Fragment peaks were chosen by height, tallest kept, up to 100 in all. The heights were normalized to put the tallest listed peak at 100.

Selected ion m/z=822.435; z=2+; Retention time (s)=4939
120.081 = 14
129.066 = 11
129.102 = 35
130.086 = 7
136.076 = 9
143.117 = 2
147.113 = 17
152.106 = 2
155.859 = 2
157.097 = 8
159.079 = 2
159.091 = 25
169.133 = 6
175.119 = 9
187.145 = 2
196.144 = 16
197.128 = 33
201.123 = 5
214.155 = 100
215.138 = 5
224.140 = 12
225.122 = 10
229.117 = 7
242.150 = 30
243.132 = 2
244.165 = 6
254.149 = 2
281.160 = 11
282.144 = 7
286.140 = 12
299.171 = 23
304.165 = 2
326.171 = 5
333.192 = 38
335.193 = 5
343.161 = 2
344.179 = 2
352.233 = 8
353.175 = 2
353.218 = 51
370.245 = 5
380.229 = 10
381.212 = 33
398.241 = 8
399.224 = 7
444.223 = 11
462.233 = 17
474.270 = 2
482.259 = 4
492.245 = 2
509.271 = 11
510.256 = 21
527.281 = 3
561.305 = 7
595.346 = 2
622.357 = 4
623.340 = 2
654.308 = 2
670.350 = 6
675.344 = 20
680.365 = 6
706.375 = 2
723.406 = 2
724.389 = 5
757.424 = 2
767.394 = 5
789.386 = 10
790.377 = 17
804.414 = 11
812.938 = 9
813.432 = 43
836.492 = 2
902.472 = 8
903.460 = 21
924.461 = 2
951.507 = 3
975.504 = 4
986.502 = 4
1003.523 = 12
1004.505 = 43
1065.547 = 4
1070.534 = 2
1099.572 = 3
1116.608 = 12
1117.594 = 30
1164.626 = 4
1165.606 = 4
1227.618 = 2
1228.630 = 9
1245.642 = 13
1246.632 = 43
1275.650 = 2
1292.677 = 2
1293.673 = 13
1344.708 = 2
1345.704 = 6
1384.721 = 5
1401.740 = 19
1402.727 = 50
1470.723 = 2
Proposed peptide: QIGVELTLN[Deamidated]NVEWK - 0.98
Modified residues: deamidation on N9
Chemical formula: C74H118N18O24
Monoisotopic mass: 1642.8566 Da
Intensity explained: 75%
Observed mass: 1642.855 Da
Stretches of unproven order: Q1-I2
Explained peaks: {"129.102": "y1-H2O", "130.086": "y1-NH3", "147.113": "y1", "157.097": "GV internal", "159.091": "imm(W)", "187.145": "LT-CO internal", "197.128": "LT-H2O internal", "201.123": "VE-CO internal", "214.155": "a2", "215.138": "LT internal", "224.140": "b2-H2O", "225.122": "b2-NH3", "229.117": "VE internal", "242.150": "b2", "243.132": "EL internal", "281.160": "b3-H2O", "282.144": "b3-NH3", "286.140": "GVE internal", "299.171": "b3", "326.171": "ELT-H2O internal", "333.192": "y2", "343.161": "LN[Deamidated]N internal", "344.179": "ELT internal", "370.245": "a4", "380.229": "b4-H2O", "381.212": "b4-NH3", "398.241": "b4", "399.224": "IGVE internal", "444.223": "y3-H2O", "462.233": "y3", "509.271": "b5-H2O", "510.256": "b5-NH3", "527.281": "b5", "561.305": "y4", "622.357": "b6-H2O", "623.340": "b6-NH3", "675.344": "y5", "723.406": "b7-H2O", "724.389": "b7-NH3", "790.377": "y6", "813.432": "precursor-H2O^2", "836.492": "b8-H2O", "903.460": "y7", "951.507": "b9-H2O", "986.502": "y8-H2O", "1004.505": "y8", "1065.547": "b10-H2O", "1099.572": "y9-H2O", "1117.594": "y9", "1164.626": "b11-H2O", "1165.606": "b11-NH3", "1228.630": "y10-H2O", "1246.632": "y10", "1293.673": "b12-H2O", "1345.704": "y11", "1384.721": "y12-H2O", "1402.727": "y12"}

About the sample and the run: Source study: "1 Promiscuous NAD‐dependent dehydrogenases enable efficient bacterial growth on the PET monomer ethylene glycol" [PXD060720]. Species sampled: Paracoccus denitrificans SD1. Sample details: material: cells. Protein digestion was performed with trypsin. The peptide ions were fragmented by HCD; the mass spectrometer was Orbitrap Exploris 480.